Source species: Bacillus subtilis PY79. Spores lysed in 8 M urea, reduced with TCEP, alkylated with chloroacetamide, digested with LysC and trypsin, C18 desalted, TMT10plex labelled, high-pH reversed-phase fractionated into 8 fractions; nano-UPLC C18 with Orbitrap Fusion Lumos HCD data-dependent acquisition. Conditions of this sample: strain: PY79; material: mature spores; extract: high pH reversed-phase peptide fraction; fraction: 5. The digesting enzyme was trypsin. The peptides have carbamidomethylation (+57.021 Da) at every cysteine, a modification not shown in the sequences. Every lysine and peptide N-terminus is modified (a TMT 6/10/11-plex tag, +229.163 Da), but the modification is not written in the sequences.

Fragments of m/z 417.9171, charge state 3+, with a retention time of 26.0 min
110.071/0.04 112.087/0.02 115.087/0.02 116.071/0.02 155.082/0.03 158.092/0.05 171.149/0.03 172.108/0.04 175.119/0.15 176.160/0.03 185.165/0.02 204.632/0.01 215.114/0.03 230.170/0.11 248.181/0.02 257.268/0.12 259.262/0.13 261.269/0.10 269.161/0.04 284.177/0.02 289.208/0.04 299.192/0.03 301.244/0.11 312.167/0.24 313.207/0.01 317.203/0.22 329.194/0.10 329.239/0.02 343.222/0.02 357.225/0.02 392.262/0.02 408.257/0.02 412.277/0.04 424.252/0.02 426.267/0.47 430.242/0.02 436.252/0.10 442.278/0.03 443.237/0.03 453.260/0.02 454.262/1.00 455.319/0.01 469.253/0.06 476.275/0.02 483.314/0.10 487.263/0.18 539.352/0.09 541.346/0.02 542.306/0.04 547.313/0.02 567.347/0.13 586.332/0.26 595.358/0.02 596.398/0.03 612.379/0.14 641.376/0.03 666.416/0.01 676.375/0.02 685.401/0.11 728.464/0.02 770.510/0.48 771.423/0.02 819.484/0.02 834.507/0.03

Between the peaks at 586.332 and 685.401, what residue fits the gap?
A residue mass of 99.068, that of valine (V), matches the observed gap of 99.069.

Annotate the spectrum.
* 175.119 = y1+ +R
* 329.194 = y3+ +PG
* 430.242 = y4+ +T
* 487.263 = y5+ +G
* 586.332 = y6+ +V
* 685.401 = y7+ +V
* 317.203 = b1+ +S
* 454.262 = b2+ +H
* 567.347 = b3+ +I
* 284.177 = b3++
* 666.416 = b4+ +V
* 158.092 = y1-NH3+
* 215.114 = y2-NH3+
* 312.167 = y3-NH3+
* 469.253 = y5-H2O+
* 436.252 = b2-H2O+
* 289.208 = a1+
* 426.267 = a2+
* 539.352 = a3+
* 155.082 = internal PG
* 110.071 = immonium H
* 112.087 = immonium R-NH3
* 230.170 = tag ion

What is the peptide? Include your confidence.
SHIVVGTPGR
Probability correct: 99%

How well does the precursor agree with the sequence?
By calculation the m/z is 417.9172, which means an error of -0.3 ppm.

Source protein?
ATP-dependent RNA helicase DbpA (dbpA, P42305), residues 121 to 130.

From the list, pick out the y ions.
y1, y3, y4, y5, y6 and y7.